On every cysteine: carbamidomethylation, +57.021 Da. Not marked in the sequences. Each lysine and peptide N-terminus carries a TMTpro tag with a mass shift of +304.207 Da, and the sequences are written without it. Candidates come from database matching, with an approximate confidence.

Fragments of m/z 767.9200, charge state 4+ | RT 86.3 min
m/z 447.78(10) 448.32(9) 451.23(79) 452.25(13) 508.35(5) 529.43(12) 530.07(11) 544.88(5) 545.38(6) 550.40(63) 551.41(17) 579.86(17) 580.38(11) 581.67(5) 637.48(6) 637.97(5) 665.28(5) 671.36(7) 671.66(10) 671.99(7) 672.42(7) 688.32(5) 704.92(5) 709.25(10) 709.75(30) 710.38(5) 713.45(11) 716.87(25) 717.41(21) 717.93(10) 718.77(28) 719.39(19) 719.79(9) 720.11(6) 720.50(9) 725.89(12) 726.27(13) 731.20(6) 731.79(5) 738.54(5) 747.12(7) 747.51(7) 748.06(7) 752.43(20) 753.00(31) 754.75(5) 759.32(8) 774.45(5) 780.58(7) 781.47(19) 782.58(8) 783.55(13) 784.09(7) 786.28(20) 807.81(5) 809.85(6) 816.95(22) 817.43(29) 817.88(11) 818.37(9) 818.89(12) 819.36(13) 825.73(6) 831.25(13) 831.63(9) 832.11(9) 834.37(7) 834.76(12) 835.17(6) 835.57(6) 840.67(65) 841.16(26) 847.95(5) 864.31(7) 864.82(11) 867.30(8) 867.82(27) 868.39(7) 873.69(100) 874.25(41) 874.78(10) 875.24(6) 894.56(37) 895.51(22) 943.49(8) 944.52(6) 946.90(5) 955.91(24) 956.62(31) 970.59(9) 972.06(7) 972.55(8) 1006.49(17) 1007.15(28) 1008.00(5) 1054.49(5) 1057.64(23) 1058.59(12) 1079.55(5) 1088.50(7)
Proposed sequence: YISLIYTN[Deamidated]YEAGKDDYVK 95%
Elemental formula: C124[13C]21H221N23[15N]6O42 | Monoisotopic mass: 3067.6576 Da | Precursor error: -2.2 ppm | Bond coverage: 11 of 17 | Protein: Glutathione S-transferase P (GSTP1, P09211) | Protein positions: 104-121 | Precursor neutral mass: 3067.651 Da
Peak annotations: y1 (451.23), y1 13C (452.25), y2 (550.40), y2 13C (551.41), y3 (713.45), b4 (781.47), b4 13C (782.58), b10^2 (783.55), y9^2 (817.43), b11^2 (818.89), b5 (894.56), b5 13C (895.51), y5 (943.49), y11^2 (955.91), y12^2 (1006.49), b6 (1057.64), b6 13C (1058.59)

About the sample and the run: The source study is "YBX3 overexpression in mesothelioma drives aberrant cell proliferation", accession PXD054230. Species of origin: Homo sapiens. Recorded for this sample: material: cultured cells; mixed conditions: mesothelioma patient-derived cell lines 7T, 8T, 13T and healthy primary control cells. Protease for the digest: trypsin. MS instrument: Orbitrap Fusion Lumos | fragmentation: CID. Fragment masses are of low resolution, good to about 0.5 m/z.